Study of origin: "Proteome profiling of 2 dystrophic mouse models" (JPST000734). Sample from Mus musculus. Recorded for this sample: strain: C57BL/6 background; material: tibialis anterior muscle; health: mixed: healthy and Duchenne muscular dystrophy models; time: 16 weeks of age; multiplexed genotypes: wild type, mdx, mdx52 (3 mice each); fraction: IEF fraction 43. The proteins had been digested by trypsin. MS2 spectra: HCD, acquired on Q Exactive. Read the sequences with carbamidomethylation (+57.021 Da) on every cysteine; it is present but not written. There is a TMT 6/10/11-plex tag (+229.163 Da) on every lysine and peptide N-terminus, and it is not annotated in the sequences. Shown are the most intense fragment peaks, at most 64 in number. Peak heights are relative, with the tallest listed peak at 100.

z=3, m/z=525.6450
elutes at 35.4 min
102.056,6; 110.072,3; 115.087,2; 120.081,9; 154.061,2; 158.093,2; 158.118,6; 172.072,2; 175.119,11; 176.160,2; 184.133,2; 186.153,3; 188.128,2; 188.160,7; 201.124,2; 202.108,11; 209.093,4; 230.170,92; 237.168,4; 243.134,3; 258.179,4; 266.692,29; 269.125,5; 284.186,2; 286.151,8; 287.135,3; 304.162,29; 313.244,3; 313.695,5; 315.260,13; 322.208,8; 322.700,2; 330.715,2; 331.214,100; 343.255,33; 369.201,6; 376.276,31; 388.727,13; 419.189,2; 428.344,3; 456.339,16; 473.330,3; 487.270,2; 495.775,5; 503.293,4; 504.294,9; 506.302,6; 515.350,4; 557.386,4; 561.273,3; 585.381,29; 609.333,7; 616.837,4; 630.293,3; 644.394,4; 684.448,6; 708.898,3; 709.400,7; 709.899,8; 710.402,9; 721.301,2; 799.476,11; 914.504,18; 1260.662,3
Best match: LIEVDDERK
Assignment confidence: 99%
Molecular formula: C63[13C]8H121N15[15N]2O22
Calculated mass: 1573.9081 Da
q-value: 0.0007
Matched peaks: y1 at 376.276 | y2^2 at 266.692 | y3^2 at 331.214 | y4^2 at 388.727 | y6^2 at 495.775 | y8^2 at 616.837 | b1 at 343.255 | b2 at 456.339 | b3 at 585.381 | b4 at 684.448 | b5 at 799.476 | b6 at 914.504 | y2-17 at 515.350 | y2-17^2 at 258.179 | y3-17 at 644.394 | y3-18^2 at 322.208 | y3-17^2 at 322.700 | a1 at 315.260 | a2 at 428.344 | a3 at 557.386 | internal-IE at 243.134 | internal-ER at 286.151 | immonium E at 102.056 | intact tag at 230.170